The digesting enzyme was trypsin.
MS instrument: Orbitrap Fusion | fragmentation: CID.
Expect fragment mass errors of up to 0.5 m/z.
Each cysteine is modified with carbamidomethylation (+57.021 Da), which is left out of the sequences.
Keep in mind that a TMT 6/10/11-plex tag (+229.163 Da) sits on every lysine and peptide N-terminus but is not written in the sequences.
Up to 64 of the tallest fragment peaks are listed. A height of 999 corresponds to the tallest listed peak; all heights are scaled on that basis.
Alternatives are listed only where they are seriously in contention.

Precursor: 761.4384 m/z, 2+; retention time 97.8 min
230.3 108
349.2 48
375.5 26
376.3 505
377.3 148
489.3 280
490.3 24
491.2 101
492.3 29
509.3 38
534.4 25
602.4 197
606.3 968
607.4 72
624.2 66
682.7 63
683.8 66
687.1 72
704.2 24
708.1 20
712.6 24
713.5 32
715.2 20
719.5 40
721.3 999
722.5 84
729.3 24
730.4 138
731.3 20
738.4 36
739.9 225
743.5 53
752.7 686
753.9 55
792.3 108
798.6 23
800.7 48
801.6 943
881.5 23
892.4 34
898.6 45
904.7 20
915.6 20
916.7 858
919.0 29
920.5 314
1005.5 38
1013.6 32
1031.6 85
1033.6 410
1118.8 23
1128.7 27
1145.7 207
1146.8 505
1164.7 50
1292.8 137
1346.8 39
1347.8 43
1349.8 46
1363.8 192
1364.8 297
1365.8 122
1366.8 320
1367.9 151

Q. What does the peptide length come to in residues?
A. It contains 9 residues.

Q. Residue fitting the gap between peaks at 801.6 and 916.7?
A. The two peaks differ by 115.1; this matches aspartate (D), residue mass 115.0.

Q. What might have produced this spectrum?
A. FNDDAQLIK - high

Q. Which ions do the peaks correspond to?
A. 349.2 = a1+; 376.3 = y1+; 489.3 = y2+; 490.3 = y2+ M+1; 491.2 = b2+; 492.3 = b2+ M+1; 602.4 = y3+; 606.3 = b3+; 607.4 = b3+ M+1; 704.2 = b4-NH3+; 712.6 = y4-H2O+; 713.5 = y4-NH3+; 721.3 = b4+; 722.5 = b4+ M+1; 730.4 = y4+; 731.3 = y4+ M+1; 752.7 = precursor-H2O++; 792.3 = b5+; 801.6 = y5+; 892.4 = a6+; 898.6 = y6-H2O+; 916.7 = y6+; 920.5 = b6+; 1005.5 = a7+; 1013.6 = y7-H2O+; 1031.6 = y7+; 1033.6 = b7+; 1145.7 = y8+; 1146.8 = b8+

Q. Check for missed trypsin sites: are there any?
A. Missed cleavages: none.

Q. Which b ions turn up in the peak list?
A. b2, b3, b4, b5, b6, b7 and b8.

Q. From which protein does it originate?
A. Intraflagellar transport protein 56 (PAPYR_3056, A0ABQ8URU3), residues 137 to 145.

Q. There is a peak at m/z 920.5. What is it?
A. The signal at m/z 920.5 corresponds to b6+, namely the first 6 residues (FNDDAQ), charge 1+.